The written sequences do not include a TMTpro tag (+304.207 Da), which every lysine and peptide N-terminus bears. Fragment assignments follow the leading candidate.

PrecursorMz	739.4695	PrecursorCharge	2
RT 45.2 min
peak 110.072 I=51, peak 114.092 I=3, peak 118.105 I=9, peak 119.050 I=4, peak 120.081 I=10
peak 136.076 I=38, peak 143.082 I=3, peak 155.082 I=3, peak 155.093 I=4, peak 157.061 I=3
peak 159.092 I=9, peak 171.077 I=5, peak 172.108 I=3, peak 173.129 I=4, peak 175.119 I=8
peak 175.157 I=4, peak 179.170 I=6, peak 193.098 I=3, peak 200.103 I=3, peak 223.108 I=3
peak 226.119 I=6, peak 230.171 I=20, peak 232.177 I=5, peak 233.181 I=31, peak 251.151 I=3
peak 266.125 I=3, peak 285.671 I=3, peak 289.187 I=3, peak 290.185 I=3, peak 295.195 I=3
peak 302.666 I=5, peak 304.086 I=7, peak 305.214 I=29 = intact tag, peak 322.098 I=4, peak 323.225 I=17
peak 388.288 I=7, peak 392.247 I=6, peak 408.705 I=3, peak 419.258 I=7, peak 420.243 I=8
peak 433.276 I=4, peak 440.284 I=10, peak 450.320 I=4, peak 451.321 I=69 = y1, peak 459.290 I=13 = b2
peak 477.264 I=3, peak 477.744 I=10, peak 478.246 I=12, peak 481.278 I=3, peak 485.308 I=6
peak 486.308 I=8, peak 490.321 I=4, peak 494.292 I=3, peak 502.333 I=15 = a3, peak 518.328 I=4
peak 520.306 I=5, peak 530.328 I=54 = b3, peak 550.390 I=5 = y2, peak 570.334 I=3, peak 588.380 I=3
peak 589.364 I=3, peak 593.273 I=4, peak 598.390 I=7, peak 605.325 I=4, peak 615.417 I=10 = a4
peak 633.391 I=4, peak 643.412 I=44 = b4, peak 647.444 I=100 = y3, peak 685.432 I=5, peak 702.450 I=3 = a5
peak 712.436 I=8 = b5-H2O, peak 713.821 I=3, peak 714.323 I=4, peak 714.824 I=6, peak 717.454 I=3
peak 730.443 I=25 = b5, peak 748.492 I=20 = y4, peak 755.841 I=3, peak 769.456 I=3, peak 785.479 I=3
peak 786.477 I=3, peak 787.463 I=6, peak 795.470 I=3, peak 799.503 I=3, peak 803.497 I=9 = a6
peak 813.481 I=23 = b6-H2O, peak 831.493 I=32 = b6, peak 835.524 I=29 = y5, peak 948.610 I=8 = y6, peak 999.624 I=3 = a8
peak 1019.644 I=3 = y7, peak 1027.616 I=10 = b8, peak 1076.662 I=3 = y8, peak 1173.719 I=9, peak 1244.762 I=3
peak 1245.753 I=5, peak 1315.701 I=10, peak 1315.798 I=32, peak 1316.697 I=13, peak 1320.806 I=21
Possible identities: {"PGAISTPVK": "99%"}
Chemical formula: C55[13C]14H118N12[15N]4O18; Theoretical neutral mass: 1476.9161 Da; Mass error: +5.6 ppm; Bonds covered: 8 of 8; Protein: Tight junction protein 1 (Tjp1, P39447); Residues: 349-357; Taxon: Mus musculus; Residues the ladder does not order: none

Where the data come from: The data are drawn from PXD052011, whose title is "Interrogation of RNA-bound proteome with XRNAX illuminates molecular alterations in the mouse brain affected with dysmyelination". Sample source (organism): Mus musculus. The sample: material: whole brain. Proteins were digested with trypsin. Note that the data were acquired on Q Exactive HF-X with HCD fragmentation.